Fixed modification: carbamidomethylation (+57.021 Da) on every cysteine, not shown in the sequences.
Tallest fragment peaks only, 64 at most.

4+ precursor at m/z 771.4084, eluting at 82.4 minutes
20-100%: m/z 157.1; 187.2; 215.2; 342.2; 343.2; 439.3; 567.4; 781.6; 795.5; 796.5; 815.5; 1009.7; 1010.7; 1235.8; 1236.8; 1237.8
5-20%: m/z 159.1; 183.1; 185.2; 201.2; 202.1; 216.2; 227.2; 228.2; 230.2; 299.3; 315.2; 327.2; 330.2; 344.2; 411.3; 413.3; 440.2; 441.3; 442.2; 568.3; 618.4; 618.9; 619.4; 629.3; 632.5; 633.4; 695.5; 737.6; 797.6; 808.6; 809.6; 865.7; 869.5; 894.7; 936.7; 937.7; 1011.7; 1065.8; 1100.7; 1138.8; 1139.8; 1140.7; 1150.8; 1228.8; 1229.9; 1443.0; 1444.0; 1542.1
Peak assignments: 215.2 = y(2) +PV | 343.2 = y(3) +K | 781.6 = y(7) | 1150.8 = y(11) | 795.5 = y(23)(3+) | 185.2 = b(2) +AI | 629.3 = b(6) | 815.5 = b(8) +AD | 439.3 = y(4)-NH3 | 157.1 = a(2)
Best match: AISNNEADAVTLDGGLVYEAGLKPNNLKPV
Estimated probability: 0.90
Alternatives: none found
Modified residues: none
Precursor mass error: +2.0 ppm
Share of listed intensity explained: 28%
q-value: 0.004
Precursor neutral mass: 3081.604 Da

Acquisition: Peptides were generated by digestion with trypsin. Fragmentation was carried out by HCD. MS2 resolution: low (0.5 m/z tolerance).